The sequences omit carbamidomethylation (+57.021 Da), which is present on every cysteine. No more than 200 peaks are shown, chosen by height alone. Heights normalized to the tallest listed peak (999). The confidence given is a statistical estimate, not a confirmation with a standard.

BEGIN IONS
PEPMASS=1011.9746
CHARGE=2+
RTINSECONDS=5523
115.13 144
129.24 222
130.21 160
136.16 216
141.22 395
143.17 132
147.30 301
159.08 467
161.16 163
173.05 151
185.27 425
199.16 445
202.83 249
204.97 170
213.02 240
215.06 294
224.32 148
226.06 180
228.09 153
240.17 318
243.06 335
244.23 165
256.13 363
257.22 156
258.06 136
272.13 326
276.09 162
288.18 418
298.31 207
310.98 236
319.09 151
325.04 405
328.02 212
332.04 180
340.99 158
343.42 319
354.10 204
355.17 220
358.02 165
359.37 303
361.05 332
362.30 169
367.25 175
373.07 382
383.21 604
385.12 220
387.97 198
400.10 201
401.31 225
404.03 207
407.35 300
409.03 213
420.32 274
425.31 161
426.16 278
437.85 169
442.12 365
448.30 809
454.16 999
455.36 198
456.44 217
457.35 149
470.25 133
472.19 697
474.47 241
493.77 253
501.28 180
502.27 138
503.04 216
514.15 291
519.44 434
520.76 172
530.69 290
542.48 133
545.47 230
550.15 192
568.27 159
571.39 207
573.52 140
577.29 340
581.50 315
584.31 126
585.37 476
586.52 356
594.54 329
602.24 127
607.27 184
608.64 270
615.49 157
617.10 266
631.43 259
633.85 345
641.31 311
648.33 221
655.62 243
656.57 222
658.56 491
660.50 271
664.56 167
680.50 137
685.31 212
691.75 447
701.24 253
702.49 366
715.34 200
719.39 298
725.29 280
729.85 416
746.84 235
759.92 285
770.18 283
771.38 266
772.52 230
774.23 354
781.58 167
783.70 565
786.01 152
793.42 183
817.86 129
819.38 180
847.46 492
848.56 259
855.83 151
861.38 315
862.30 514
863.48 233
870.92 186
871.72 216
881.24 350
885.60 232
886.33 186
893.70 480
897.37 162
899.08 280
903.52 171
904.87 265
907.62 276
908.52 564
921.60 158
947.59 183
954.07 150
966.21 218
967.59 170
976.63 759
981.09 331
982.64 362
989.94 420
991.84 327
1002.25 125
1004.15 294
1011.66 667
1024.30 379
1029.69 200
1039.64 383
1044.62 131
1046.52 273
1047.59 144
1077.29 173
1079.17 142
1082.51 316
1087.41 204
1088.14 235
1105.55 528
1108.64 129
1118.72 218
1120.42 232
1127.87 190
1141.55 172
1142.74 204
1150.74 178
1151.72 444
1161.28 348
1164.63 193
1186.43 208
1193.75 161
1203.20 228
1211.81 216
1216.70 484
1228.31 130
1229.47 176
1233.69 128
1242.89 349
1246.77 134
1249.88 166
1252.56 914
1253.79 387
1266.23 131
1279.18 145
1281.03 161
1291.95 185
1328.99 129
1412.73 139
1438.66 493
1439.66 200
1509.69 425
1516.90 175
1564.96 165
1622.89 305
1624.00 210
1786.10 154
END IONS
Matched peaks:
m/z 448.30: y_4
m/z 519.44: y_5
m/z 648.33: y_6
m/z 719.39: y_7
m/z 847.46: y_8
m/z 976.63: y_9
m/z 1105.55: y_10
m/z 1252.56: y_11
m/z 1438.66: y_12
m/z 1509.69: y_13
m/z 1622.89: y_14
m/z 243.06: b_2
m/z 401.31: b_4
m/z 585.37: b_6
m/z 501.28: y_5-H2O
m/z 383.21: b_4-H2O
m/z 159.08: immonium W
m/z 848.56: y_8 M+1
m/z 1439.66: y_12 M+1
m/z 1624.00: y_14 M+1
Proposed sequence: IESALAWFEEQAEASGER, probability 99%
Modified residues: none
Share of listed intensity explained: 16%
Neutral mass: 2021.935 Da

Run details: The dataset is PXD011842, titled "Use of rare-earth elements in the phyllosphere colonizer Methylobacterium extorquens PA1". Species sampled: Methylorubrum extorquens PA1. Sample conditions: strain: PA1; material: bacterial cells. Cleavage enzyme: trypsin. The instrument was Orbitrap Fusion, and the fragmentation method was HCD. The fragment scans are low resolution (about ±0.5 m/z).